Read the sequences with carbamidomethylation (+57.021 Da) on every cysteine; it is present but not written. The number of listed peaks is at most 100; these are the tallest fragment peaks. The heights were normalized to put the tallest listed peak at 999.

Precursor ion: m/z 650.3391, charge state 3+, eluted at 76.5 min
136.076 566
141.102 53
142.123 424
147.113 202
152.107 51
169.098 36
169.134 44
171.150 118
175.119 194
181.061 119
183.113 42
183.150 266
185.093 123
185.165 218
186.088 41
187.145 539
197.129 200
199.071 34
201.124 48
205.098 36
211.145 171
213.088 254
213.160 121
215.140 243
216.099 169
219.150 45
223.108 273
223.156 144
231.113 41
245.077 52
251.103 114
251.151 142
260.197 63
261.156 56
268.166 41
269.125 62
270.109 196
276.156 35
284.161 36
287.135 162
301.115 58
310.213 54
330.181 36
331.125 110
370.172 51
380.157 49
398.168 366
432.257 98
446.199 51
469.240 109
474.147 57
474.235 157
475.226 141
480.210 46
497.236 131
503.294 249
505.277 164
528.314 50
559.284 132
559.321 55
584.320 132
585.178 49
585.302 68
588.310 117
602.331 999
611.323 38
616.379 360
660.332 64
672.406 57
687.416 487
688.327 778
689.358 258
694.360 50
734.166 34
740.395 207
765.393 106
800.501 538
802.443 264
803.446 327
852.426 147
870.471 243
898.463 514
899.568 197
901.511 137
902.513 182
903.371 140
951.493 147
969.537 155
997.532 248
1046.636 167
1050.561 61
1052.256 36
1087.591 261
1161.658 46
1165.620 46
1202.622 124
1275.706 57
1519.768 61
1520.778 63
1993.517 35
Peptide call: ITSQDENDFVLALAREK (confident)
Modifications: none; Formula: C84H137N23O30; Monoisotopic mass: 1947.9902 Da; Mass error: +2.7 ppm; Explained intensity: 25%; Bonds covered: 13 of 16; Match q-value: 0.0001; Measured neutral mass: 1947.995 Da; Residues whose order the peaks leave open: I1-T2, S3-Q4, D5-E6
Fragment matches: 187.145: a2; 800.501: y7; 687.416: y6; 616.379: y5; 503.294: y4; 215.140: b2; 147.113: y1; 197.129: b2-18; 899.568: y8; 1046.636: y9; 903.371: b8; 331.125: internal SQD; 432.257: y3; 1520.778: y13 iso1; 1519.768: y13; 1275.706: y11; 474.147: internal DEND; 694.360: y12-17^2; 1161.658: y10; 284.161: b3-18; 276.156: y2

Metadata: Protease: trypsin. Instrument for these spectra: Q Exactive.